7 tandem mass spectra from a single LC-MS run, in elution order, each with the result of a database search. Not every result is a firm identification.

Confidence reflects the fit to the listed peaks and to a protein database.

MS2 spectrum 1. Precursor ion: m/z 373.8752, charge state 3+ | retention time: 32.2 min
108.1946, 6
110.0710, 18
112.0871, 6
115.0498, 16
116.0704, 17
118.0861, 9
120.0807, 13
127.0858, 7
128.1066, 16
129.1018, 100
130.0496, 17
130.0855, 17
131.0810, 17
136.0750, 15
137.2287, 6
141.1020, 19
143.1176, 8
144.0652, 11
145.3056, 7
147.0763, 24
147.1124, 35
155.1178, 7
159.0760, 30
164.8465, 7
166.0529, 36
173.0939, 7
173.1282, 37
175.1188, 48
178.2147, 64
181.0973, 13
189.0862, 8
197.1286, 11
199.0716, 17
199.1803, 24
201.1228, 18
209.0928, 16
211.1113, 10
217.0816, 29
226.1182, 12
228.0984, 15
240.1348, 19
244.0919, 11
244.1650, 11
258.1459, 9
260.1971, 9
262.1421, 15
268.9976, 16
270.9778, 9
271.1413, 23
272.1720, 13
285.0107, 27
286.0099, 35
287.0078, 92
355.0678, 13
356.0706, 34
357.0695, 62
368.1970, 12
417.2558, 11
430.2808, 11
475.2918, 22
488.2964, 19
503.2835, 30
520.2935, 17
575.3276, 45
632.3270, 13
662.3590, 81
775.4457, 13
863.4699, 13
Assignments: y(1) 175.1188, y(2) 417.2558, y(3) 488.2964, y(4) 575.3276, y(5) 662.3590, y(6) 775.4457, b(2) 201.1228, b(3) 258.1459, b(7) 632.3270, b(3)-H2O 240.1348, a(2) 173.1282, parent-NH3 3+ 368.1970, Imm-R-NH3 112.0871
Top hit: VTGSLSSAK[GG]R
Posterior probability: 99%
Other contenders: nothing close
Intensity explained: 22%
Bond coverage: 8 of 9

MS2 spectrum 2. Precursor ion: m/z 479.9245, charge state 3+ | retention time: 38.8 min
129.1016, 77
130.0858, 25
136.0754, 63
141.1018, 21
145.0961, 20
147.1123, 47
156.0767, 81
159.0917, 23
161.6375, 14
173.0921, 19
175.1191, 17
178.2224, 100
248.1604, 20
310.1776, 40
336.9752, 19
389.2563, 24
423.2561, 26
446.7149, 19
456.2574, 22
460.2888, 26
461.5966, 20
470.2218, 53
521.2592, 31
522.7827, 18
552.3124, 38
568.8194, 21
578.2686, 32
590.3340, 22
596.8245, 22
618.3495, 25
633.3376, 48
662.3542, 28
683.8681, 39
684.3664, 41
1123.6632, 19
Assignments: y(1) 147.1123, y(2) 310.1776, y(3) 423.2561, y(4) 552.3124, y(8) 2+ 568.8194, y(9) 2+ 633.3376, y(10) 2+ 683.8681, b(2) 173.0921, y(1)-H2O 129.1016, y(1)-NH3 130.0858, a(2) 145.0961, Imm-Y 136.0754, y(10) 2+ isotope 684.3664
Top hit: ATEKDK[GG]VEIYK
Posterior probability: 50%
Other contenders: ATEK[GG]DKVEIYK (confidence 45%)
Same sequence; the site is what is uncertain.

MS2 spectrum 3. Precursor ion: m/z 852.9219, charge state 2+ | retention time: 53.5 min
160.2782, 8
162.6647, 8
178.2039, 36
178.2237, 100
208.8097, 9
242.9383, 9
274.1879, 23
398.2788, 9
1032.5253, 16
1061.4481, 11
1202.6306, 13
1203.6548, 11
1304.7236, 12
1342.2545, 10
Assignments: y(2) 274.1879, y(8) 1032.5253, y(10) 1202.6306
Top hit: DATNTGIK[GG]C[Carbamidomethyl]AGIDVR
Posterior probability: 60%
Other contenders: nothing close

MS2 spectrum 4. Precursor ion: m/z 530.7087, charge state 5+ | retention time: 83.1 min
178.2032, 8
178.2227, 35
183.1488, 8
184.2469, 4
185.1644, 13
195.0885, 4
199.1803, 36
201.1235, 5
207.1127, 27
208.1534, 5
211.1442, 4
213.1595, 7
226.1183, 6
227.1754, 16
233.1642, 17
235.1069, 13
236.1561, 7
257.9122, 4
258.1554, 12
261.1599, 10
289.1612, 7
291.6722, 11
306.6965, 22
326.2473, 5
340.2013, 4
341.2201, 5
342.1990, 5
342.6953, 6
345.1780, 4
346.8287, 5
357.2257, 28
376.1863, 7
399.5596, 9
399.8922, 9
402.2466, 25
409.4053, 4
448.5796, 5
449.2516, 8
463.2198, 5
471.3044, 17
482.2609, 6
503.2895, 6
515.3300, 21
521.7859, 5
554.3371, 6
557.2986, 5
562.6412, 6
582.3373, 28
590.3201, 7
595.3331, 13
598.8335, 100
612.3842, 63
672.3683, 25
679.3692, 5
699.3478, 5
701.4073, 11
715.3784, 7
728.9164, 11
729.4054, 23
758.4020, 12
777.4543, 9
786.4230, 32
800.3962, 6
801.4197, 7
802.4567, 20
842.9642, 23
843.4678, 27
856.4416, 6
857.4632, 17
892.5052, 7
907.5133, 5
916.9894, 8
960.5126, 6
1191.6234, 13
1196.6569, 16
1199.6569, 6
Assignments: y(2) 289.1612, y(3) 402.2466, y(4) 515.3300, y(5) 612.3842, y(5) 2+ 306.6965, b(2) 227.1754, b(3) 326.2473, a(2) 199.1803
Top hit: LIVIEEK[GG]DVVYKHFPIPLINR
Posterior probability: 60%
Other contenders: LIVIEEKDVVYK[GG]HFPIPLINR (confidence 30%)
Same sequence; the site is what is uncertain.

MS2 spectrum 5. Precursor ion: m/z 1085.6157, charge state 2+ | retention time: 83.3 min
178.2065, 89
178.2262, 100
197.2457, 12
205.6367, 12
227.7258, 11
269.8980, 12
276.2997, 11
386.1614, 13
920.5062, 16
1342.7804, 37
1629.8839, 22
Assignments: y(7) 920.5062, y(11) 1342.7804, y(14) 1629.8839
Top hit: ILSVQGTEPLVLFK[GG]EGAVR
Posterior probability: 60%
Other contenders: nothing close

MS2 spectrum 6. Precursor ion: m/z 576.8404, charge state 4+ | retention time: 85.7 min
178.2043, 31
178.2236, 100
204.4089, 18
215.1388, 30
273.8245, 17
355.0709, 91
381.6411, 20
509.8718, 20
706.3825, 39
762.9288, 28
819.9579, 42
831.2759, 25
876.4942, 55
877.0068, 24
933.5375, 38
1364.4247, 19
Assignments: y(11) 2+ 706.3825, y(12) 2+ 762.9288, y(13) 2+ 819.9579, y(14) 2+ 876.4942
Top hit: IGLGVILNLAK[GG]EREPVELAR
Posterior probability: 60%
Other contenders: nothing close

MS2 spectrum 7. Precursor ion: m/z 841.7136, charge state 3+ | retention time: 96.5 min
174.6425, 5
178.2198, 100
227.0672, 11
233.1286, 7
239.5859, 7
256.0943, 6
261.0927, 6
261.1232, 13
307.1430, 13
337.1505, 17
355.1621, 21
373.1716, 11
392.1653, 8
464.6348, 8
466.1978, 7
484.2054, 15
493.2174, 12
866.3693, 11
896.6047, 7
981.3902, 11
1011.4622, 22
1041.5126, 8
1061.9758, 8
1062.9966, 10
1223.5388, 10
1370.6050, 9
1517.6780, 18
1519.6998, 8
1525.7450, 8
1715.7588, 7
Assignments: y(2) 307.1430, y(7) 866.3693, y(8) 981.3902, y(9) 1223.5388, y(10) 1370.6050, y(11) 1517.6780, y(15) 2+ 1011.4622, y(16) 2+ 1061.9758, b(2)-H2O 227.0672, b(5)-H2O 484.2054, int DGVT 373.1716, int PYM 392.1653
Top hit: EDGVTPYMIFFK[GG]DGLEMEKC[Carbamidomethyl]
Posterior probability: 90%
Other contenders: nothing close
Intensity explained: 36%
Bond coverage: 8 of 19

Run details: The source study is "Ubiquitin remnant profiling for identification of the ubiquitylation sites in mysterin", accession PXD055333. Species sampled: Homo sapiens. Sample conditions: strain: HEK293T; material: cells; genotype: mysterin wild type overexpression; extract: K-ε-GG ubiquitin remnant peptide enrichment. Cleaved with trypsin. MS/MS on Orbitrap Fusion Lumos, fragmentation by HCD.